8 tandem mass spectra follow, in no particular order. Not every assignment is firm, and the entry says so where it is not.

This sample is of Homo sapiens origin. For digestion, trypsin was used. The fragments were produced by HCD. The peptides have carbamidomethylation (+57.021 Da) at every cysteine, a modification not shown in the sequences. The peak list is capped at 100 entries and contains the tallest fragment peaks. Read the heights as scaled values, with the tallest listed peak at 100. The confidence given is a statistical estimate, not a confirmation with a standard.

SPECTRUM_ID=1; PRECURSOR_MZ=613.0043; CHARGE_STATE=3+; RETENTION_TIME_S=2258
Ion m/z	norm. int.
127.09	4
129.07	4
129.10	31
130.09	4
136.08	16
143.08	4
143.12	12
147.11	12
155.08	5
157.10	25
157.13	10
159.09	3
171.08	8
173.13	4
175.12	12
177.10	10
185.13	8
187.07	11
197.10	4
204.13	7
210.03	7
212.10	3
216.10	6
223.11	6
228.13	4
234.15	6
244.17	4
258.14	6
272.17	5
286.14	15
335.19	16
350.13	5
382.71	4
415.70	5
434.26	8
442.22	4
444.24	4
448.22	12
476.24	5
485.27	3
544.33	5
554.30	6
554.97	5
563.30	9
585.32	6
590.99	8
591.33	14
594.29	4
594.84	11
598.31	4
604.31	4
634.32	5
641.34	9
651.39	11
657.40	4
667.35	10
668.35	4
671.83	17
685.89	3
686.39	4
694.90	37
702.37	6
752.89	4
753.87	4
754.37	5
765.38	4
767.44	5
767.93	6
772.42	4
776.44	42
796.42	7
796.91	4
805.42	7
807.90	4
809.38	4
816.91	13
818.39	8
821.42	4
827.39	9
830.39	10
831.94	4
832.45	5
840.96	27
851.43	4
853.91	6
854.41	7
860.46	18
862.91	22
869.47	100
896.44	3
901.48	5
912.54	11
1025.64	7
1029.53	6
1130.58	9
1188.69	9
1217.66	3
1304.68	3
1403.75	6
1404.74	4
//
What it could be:
- VGEYSLYIGRHKVTSK (0.99)
Mods: none
Monoisotopic mass: 1835.9894 Da
Error: +0.9 ppm
Intensity explained: 49%
Cleavages seen: 11 of 15
Source protein: Serum amyloid P-component (APCS, P02743)
Precursor neutral mass: 1835.991 Da
Fragment matches: 147.11 [y(1)], 234.15 [y(2)], 335.19 [y(3)], 434.26 [y(4)], 912.54 [y(8)], 1188.69 [y(10)], 594.84 [y(10)^2], 651.39 [y(11)^2], 694.90 [y(12)^2], 776.44 [y(13)^2], 840.96 [y(14)^2], 869.47 [y(15)^2], 157.10 [b(2)], 286.14 [b(3)], 1403.75 [b(12)], 702.37 [b(12)^2], 130.09 [y(1)-NH3], 686.39 [y(12)-NH3^2], 767.44 [y(13)-H2O^2], 767.93 [y(13)-NH3^2], 832.45 [y(14)-NH3^2], 860.46 [y(15)-H2O^2], 129.10 [a(2)], 258.14 [a(3)], 187.07 [internal GE], 350.13 [internal GEY], 136.08 [Y immonium]

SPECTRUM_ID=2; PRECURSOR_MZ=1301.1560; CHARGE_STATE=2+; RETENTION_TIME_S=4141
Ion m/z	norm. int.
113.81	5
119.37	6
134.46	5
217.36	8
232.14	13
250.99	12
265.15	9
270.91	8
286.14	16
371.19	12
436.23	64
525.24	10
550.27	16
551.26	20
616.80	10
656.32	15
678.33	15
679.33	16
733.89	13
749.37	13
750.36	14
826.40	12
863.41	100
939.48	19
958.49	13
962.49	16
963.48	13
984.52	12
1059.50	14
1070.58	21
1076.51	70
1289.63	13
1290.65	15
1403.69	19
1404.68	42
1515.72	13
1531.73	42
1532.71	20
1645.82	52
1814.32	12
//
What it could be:
- GDLEQLTSLLQNNVNVNAQNGFGR (0.99)
Mods: none
Monoisotopic mass: 2600.2943 Da
Error: +1.2 ppm
Intensity explained: 61%
Cleavages seen: 13 of 23
Source protein: Cyclin-dependent kinase 4 inhibitor C (CDKN2C, P42773)
Precursor neutral mass: 2600.297 Da
Fragment matches: 232.14 [y(2)], 436.23 [y(4)], 550.27 [y(5)], 678.33 [y(6)], 749.37 [y(7)], 863.41 [y(8)], 962.49 [y(9)], 1076.51 [y(10)], 1289.63 [y(12)], 1403.69 [y(13)], 1531.73 [y(14)], 286.14 [b(3)], 656.32 [b(6)], 1070.58 [b(10)], 1059.50 [y(10)-NH3], 525.24 [b(5)-H2O], 826.40 [b(8)-H2O], 939.48 [b(9)-H2O], 371.19 [internal LEQ]

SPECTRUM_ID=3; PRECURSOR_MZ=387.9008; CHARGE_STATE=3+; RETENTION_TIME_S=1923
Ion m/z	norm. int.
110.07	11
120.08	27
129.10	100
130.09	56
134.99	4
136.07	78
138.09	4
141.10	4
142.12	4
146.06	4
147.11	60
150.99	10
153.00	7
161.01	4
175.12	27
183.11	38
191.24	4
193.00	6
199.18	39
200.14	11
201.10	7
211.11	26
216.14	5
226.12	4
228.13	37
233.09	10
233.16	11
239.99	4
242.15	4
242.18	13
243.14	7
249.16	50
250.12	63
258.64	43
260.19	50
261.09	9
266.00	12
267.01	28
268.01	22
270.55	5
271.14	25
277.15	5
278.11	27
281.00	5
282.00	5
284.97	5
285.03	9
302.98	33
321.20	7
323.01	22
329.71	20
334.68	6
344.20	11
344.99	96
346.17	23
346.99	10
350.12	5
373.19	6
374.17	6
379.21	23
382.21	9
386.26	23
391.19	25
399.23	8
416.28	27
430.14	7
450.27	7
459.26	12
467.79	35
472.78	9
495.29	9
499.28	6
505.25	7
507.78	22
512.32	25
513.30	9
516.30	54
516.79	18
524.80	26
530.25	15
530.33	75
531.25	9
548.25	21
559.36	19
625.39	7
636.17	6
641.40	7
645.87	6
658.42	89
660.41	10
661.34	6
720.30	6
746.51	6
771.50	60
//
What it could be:
- LNYLKNGVLK (0.99)
Mods: none
Monoisotopic mass: 1160.6917 Da
Error: -9.6 ppm
Intensity explained: 56%
Cleavages seen: 8 of 9
Source protein: Glycosaminoglycan xylosylkinase (FAM20B, O75063)
Precursor neutral mass: 1160.681 Da
Fragment matches: 147.11 [y(1)], 260.19 [y(2)], 416.28 [y(4)], 530.33 [y(5)], 658.42 [y(6)], 329.71 [y(6)^2], 771.50 [y(7)], 386.26 [y(7)^2], 467.79 [y(8)^2], 524.80 [y(9)^2], 228.13 [b(2)], 391.19 [b(3)], 129.10 [y(1)-H2O], 130.09 [y(1)-NH3], 242.18 [y(2)-H2O], 513.30 [y(5)-NH3], 321.20 [y(6)-NH3^2], 516.30 [y(9)-NH3^2], 211.11 [b(2)-NH3], 373.19 [b(3)-H2O], 374.17 [b(3)-NH3], 200.14 [a(2)], 243.14 [internal KN], 249.16 [internal YL-CO], 250.12 [internal NY-CO], 271.14 [internal NGV], 277.15 [internal YL], 278.11 [internal NY], 399.23 [internal KNGV], 136.07 [Y immonium]

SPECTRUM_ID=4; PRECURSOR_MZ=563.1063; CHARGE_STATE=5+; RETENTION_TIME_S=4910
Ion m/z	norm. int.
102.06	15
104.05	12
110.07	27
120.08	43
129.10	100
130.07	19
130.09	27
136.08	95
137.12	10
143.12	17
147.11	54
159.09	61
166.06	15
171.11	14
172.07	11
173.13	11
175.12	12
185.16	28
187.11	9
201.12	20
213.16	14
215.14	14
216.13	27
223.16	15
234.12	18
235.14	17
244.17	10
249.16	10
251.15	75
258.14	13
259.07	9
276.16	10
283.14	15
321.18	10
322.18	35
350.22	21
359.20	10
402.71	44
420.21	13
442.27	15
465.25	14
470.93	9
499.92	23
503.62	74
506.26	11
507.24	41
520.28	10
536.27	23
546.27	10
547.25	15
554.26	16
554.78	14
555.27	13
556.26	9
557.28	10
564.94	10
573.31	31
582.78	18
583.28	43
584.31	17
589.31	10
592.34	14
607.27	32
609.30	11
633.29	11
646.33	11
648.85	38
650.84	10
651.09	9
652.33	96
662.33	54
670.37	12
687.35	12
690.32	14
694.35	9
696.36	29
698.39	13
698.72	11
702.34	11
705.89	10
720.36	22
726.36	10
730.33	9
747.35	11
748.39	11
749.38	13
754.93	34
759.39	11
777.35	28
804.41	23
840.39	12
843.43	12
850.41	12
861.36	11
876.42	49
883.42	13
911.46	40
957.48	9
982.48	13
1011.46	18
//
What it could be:
- [+42.0106]-KESYSIYVYKVLKQVHPDTGISSK (0.90)
Mods: acetylation on the N-terminus
Monoisotopic mass: 2810.4854 Da
Error: +3.4 ppm
Intensity explained: 33%
Cleavages seen: 7 of 23
Precursor neutral mass: 2810.495 Da
Fragment matches: 147.11 [y(1)], 321.18 [y(3)], 592.34 [y(6)], 804.41 [y(8)], 402.71 [y(8)^2], 648.85 [y(12)^2], 754.93 [y(14)^2], 503.62 [y(14)^3], 171.11 [b(1)], 652.33 [b(10)^2], 129.10 [y(1)-H2O], 130.09 [y(1)-NH3], 216.13 [y(2)-H2O], 143.12 [a(1)], 258.14 [internal GIS], 102.06 [E immonium], 110.07 [H immonium], 136.08 [Y immonium]

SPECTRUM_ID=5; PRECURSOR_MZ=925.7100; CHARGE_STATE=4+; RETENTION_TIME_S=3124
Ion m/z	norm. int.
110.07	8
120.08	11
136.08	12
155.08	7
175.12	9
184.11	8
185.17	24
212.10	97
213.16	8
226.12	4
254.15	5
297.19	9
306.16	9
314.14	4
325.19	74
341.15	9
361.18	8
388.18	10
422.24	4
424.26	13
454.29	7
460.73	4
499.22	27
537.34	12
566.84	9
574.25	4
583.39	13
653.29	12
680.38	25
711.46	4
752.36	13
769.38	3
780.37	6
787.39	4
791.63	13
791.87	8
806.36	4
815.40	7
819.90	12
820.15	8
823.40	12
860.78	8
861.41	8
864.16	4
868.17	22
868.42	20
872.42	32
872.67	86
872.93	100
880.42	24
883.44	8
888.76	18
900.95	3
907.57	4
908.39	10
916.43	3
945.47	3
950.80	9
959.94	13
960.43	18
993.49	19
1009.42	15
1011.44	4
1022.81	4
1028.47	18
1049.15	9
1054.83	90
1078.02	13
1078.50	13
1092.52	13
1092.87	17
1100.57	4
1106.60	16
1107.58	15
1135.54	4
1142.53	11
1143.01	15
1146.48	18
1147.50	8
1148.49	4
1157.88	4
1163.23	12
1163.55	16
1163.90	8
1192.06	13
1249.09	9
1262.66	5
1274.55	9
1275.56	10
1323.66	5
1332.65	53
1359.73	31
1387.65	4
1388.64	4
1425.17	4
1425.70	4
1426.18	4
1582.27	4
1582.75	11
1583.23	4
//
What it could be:
- VIPNLPSEGQPALVEVHSMEALLQHTSEQEEMR isolated at M+1 (0.80)
- VIPNLPSEGQ[+0.9840]PALVEVHSMEALLQHTSEQEEMR (0.10)
Source protein: Protein transport protein Sec16A (SEC16A, O15027)
Precursor neutral mass: 3698.811 Da (M+1 peak)
Fragment matches (best match): 175.12 [y(1)], 306.16 [y(2)], 908.39 [y(7)], 1009.42 [y(8)], 1146.48 [y(9)], 1274.55 [y(10)], 1387.65 [y(11)], 916.43 [y(15)^2], 959.94 [y(16)^2], 1028.47 [y(17)^2], 1142.53 [y(19)^2], 1192.06 [y(20)^2], 1332.65 [y(23)^2], 888.76 [y(23)^3], 1425.17 [y(25)^2], 1054.83 [y(28)^3], 1092.52 [y(29)^3], 872.42 [y(31)^4], 213.16 [b(2)], 424.26 [b(4)], 537.34 [b(5)], 1323.66 [y(23)-H2O^2], 185.17 [a(2)], 314.14 [internal PSE], 325.19 [internal IPN], 422.24 [internal PNLP], 499.22 [internal PSEGQ], 110.07 [H immonium], 872.67 [y(31)^4+i], 872.93 [y(31)^4+2i], 1275.56 [y(10)+i]

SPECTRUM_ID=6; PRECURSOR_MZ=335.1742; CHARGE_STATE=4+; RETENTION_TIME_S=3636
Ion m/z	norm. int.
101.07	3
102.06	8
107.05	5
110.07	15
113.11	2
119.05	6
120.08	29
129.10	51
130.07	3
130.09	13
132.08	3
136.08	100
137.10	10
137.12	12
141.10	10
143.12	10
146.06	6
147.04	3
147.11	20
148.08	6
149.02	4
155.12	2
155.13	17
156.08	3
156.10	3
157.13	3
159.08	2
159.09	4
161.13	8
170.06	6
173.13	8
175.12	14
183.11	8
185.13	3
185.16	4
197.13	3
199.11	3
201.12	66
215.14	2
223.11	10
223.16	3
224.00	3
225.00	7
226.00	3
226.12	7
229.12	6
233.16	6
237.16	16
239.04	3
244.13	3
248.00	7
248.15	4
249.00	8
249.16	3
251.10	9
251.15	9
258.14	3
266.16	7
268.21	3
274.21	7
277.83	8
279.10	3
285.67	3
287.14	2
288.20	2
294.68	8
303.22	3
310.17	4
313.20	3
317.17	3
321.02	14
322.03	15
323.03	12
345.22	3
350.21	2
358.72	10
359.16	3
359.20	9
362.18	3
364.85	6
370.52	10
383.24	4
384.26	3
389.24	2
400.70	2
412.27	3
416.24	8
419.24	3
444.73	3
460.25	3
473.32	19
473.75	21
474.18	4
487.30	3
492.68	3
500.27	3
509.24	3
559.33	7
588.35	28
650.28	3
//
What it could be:
- DLYDDKDGLRK (0.99)
Mods: none
Monoisotopic mass: 1336.6623 Da
Error: +4.0 ppm
Intensity explained: 47%
Cleavages seen: 8 of 10
Source protein: Splicing factor 3A subunit 3 (SF3A3, Q12874)
Precursor neutral mass: 1336.668 Da
Fragment matches: 147.11 [y(1)], 303.22 [y(2)], 473.32 [y(4)], 237.16 [y(4)^2], 588.35 [y(5)], 294.68 [y(5)^2], 358.72 [y(6)^2], 416.24 [y(7)^2], 277.83 [y(7)^3], 473.75 [y(8)^2], 370.52 [y(9)^3], 229.12 [b(2)], 129.10 [y(1)-H2O], 130.09 [y(1)-NH3], 285.67 [y(5)-H2O^2], 350.21 [y(6)-NH3^2], 509.24 [b(9)-H2O^2], 201.12 [a(2)], 359.16 [internal DDK], 474.18 [internal DDKD], 136.08 [Y immonium]

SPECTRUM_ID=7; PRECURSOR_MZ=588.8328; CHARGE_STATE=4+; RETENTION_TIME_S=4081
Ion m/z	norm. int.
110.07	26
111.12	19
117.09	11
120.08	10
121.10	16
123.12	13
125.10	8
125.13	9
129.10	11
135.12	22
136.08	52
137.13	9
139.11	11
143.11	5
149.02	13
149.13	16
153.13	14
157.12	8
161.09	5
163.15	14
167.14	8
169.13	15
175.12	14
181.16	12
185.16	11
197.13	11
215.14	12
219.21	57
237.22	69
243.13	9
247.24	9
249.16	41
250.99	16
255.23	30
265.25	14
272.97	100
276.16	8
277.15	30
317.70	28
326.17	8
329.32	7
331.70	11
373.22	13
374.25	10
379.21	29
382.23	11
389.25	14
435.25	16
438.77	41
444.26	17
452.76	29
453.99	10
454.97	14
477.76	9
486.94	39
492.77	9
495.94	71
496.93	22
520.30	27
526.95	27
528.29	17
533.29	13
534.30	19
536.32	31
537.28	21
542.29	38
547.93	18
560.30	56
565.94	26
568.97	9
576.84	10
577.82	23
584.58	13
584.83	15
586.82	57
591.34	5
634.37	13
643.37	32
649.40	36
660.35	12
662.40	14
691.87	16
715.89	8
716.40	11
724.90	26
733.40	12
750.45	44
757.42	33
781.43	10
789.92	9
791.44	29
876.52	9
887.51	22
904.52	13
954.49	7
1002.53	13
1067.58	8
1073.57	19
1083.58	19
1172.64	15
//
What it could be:
- TRKYLELYIVADHTLFLTR (0.99)
Mods: none
Monoisotopic mass: 2351.3002 Da
Error: +0.8 ppm
Intensity explained: 36%
Cleavages seen: 14 of 18
Source protein: Disintegrin and metalloproteinase domain-containing protein 33 (ADAM33, Q9BZ11)
Precursor neutral mass: 2351.302 Da
Fragment matches: 175.12 [y(1)], 276.16 [y(2)], 389.25 [y(3)], 536.32 [y(4)], 649.40 [y(5)], 750.45 [y(6)], 887.51 [y(7)], 444.26 [y(7)^2], 1002.53 [y(8)], 1073.57 [y(9)], 537.28 [y(9)^2], 1172.64 [y(10)], 586.82 [y(10)^2], 643.37 [y(11)^2], 724.90 [y(12)^2], 781.43 [y(13)^2], 662.40 [b(5)], 331.70 [b(5)^2], 791.44 [b(6)], 904.52 [b(7)], 452.76 [b(7)^2], 1067.58 [b(8)], 534.30 [b(8)^2], 733.40 [b(12)^2], 435.25 [y(7)-H2O^2], 492.77 [y(8)-H2O^2], 528.29 [y(9)-H2O^2], 577.82 [y(10)-H2O^2], 634.37 [y(11)-H2O^2], 715.89 [y(12)-H2O^2], 876.52 [a(7)], 584.58 [p-NH3^4], 110.07 [H immonium], 120.08 [F immonium], 136.08 [Y immonium], 584.83 [p-NH3^4+i], 716.40 [y(12)-H2O^2+i]

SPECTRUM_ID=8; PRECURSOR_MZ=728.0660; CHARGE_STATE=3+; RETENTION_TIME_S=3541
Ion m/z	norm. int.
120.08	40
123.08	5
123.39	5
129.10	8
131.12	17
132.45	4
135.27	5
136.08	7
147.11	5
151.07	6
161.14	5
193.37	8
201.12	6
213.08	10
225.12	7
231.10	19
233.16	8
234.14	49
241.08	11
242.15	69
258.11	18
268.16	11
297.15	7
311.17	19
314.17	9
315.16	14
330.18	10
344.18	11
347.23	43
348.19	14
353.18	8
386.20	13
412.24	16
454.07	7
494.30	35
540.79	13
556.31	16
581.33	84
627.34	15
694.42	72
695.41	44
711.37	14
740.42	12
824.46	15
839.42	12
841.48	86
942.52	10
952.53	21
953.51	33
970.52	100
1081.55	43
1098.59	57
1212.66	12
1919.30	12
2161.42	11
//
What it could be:
- LQSVQALTEIQEFISFISK isolated at M+1 (0.90)
Mods: none
Monoisotopic mass: 2180.1729 Da
Intensity explained: 82%
Cleavages seen: 13 of 18
Source protein: DNA-dependent protein kinase catalytic subunit (PRKDC, P78527)
Precursor neutral mass: 2181.176 Da (M+1 peak)
Fragment matches: 147.11 [y(1)], 234.14 [y(2)], 347.23 [y(3)], 494.30 [y(4)], 581.33 [y(5)], 694.42 [y(6)], 1098.59 [y(9)], 242.15 [b(2)], 556.31 [b(5)], 627.34 [b(6)], 740.42 [b(7)], 841.48 [b(8)], 970.52 [b(9)], 129.10 [y(1)-H2O], 412.24 [y(7)-H2O^2], 952.53 [y(8)-H2O], 1081.55 [y(9)-NH3], 540.79 [y(9)-H2O^2], 225.12 [b(2)-NH3], 311.17 [b(3)-H2O], 824.46 [b(8)-NH3], 953.51 [b(9)-NH3], 942.52 [a(9)], 201.12 [internal IS], 213.08 [internal TE-H2O], 231.10 [internal TE], 258.11 [internal QE], 297.15 [internal QSV-H2O], 315.16 [internal QSV], 330.18 [internal FIS-H2O], 344.18 [internal LTE], 348.19 [internal FIS], 386.20 [internal SVQA], 120.08 [F immonium]